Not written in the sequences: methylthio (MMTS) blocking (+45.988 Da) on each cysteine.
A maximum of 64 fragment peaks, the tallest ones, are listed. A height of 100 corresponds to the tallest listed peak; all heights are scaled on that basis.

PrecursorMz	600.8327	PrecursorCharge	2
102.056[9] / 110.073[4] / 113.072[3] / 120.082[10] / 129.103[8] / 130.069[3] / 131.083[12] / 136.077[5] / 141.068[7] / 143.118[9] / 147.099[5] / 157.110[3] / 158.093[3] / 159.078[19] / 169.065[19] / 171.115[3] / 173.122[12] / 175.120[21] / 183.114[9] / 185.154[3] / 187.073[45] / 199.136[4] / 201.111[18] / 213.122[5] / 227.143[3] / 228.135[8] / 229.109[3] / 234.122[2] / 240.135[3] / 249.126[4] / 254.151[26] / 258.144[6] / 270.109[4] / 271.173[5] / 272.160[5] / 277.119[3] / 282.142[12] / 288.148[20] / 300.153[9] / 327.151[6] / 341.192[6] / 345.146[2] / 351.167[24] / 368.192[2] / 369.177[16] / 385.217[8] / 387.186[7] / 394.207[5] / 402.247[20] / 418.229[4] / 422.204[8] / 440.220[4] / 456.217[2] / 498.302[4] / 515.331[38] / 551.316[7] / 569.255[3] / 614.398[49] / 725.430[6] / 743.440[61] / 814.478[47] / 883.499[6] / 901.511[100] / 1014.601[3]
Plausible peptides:
- EGISAEVINLR | confident, 99%
Mods: none | Theoretical neutral mass: 1199.6510 Da | Precursor mass error: -0.1 ppm | Matched intensity: 66% | Neutral mass: 1199.651 Da | Residues the ladder does not order: E1-G2, N9-L10
Peaks accounted for:
* 102.056 = a1
* 157.110 = y1-H2O
* 158.093 = y1-NH3
* 159.078 = a2
* 175.120 = y1
* 187.073 = b2
* 228.135 = internal IN
* 240.135 = internal GIS-H2O
* 258.144 = internal GIS
* 271.173 = y2-NH3
* 272.160 = a3
* 282.142 = b3-H2O
* 300.153 = b3
* 369.177 = b4-H2O
* 385.217 = y3-NH3
* 387.186 = b4
* 402.247 = y3
* 440.220 = b5-H2O
* 498.302 = y4-NH3
* 515.331 = y4
* 569.255 = b6-H2O
* 614.398 = y5
* 725.430 = y6-H2O
* 743.440 = y6
* 814.478 = y7
* 883.499 = y8-H2O
* 901.511 = y8
* 1014.601 = y9

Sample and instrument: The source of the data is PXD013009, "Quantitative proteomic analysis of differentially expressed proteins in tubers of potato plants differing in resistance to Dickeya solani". The sample was prepared from Solanum tuberosum. Recorded for this sample: material: tuber tissue. Proteins were cut into peptides with trypsin. Acquisition instrument: Q Exactive.